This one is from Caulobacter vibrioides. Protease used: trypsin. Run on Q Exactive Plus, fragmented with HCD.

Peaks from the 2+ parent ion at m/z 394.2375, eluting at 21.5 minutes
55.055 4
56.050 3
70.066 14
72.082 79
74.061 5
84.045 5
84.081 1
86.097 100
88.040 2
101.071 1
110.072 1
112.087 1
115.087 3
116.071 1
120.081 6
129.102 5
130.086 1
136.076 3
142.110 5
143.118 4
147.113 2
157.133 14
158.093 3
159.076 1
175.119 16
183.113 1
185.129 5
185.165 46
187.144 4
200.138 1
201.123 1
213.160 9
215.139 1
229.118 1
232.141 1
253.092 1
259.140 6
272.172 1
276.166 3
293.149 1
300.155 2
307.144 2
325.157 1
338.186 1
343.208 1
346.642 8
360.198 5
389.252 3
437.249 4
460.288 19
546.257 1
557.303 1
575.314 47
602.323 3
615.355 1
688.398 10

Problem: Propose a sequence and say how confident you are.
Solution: VLDAITR
Match confidence: 90%
Lower-ranked matches: VIDAITR (prob. 10%)
Mass alone cannot separate the I and L versions.

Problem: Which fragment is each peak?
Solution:
- 86.10: L/I immonium
- 72.08: V immonium
- 575.31: y5
- 185.17: a2
- 460.29: y4
- 175.12: y1
- 157.13: int AI-CO
- 688.40: y6
- 213.16: b2
- 259.14: y2-NH3
- 185.13: int AI
- 74.06: T immonium
- 187.14: int IT-CO
- 158.09: y1-NH3
- 389.25: y3
- 276.17: y2
- 88.04: D immonium
- 300.16: int LDA
- 112.09: R-NH3 immonium
- 201.12: int LD-CO
- 557.30: y5-H2O
- 229.12: int LD
- 215.14: int IT

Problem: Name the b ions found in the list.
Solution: b2.